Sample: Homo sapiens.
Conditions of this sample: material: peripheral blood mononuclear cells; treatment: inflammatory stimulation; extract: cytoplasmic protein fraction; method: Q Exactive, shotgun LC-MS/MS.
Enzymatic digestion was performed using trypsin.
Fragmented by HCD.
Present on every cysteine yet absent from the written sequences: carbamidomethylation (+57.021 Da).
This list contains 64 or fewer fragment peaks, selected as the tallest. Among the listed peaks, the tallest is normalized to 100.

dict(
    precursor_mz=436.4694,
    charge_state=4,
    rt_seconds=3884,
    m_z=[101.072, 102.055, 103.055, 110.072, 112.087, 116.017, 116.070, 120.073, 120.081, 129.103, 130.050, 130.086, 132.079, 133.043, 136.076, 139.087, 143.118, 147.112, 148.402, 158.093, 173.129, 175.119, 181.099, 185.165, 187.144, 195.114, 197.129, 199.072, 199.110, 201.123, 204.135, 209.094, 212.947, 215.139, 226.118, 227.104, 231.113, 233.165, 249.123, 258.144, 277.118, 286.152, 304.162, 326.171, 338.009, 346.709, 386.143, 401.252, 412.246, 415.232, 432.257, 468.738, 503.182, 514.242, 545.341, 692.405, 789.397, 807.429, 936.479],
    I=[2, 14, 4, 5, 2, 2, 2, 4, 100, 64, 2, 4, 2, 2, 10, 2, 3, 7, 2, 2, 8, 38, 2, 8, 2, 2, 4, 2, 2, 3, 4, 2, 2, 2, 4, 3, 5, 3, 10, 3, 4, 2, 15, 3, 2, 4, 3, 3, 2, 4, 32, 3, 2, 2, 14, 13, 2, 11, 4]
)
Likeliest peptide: KNCKEFEDFLKER, 99%
Mods: only the fixed ones | Precursor error: +1.6 ppm | Stretches of unproven order: K1-F6
Fragment ions:
- 175.119: y1
- 304.162: y2
- 432.257: y3
- 545.341: y4
- 692.405: y5
- 346.709: y5++
- 807.429: y6
- 936.479: y7
- 468.738: y7++
- 158.093: y1-NH3
- 286.152: y2-H2O
- 415.232: y3-NH3
- 226.118: b2-NH3
- 514.242: b4-NH3
- 249.123: int. EF-CO
- 258.144: int. KE
- 277.118: int. EF
- 102.055: immonium E
- 112.087: immonium R-NH3
- 120.081: immonium F
- 133.043: immonium C(cam)